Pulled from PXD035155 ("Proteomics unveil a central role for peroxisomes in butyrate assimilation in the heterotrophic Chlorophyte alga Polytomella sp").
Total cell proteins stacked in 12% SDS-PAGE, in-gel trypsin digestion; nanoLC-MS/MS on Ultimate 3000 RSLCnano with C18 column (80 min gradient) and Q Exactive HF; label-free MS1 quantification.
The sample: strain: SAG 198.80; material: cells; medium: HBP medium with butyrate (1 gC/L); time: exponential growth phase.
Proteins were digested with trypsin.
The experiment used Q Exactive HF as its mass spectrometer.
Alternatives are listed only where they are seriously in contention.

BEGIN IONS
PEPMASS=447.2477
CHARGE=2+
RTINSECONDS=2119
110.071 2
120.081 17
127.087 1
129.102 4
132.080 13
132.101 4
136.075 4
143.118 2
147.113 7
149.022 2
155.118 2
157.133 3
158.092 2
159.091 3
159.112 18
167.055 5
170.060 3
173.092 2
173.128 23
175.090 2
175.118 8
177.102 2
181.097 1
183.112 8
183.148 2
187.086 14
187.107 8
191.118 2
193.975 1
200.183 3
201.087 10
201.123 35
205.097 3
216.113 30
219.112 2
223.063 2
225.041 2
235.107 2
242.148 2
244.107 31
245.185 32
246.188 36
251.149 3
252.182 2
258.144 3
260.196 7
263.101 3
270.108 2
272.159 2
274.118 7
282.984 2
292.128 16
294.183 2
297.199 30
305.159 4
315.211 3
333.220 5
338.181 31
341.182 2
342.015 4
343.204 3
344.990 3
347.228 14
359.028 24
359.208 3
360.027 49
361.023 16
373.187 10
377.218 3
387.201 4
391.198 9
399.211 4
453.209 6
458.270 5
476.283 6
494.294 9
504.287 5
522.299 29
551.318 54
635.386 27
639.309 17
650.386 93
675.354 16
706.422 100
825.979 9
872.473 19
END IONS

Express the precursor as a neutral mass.
892.481 Da, i.e. (m/z − 1.00728) × 2.

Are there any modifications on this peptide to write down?
The answer is no.

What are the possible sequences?
1. GWVGFSIK	firm, 99%

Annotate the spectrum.
immonium F: 120.081
y1-H2O: 129.102
y1: 147.113
immonium W: 159.091
a2: 216.113
b2: 244.107
y2: 260.196
int GFS-H2O: 274.118
int GFS: 292.128
y3: 347.228
int VGFS: 391.198
y4-H2O: 476.283
y4: 494.294
y5: 551.318
y6: 650.386

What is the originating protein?
Starch synthase, chloroplastic/amyloplastic (PPAR00522_LOCUS18337, A0A7S0YPD4, Polytomella parva), residues 522 to 529.

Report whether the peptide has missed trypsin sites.
None were missed.

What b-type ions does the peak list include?
b2.

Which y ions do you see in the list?
y1, y2, y3, y4, y5 and y6.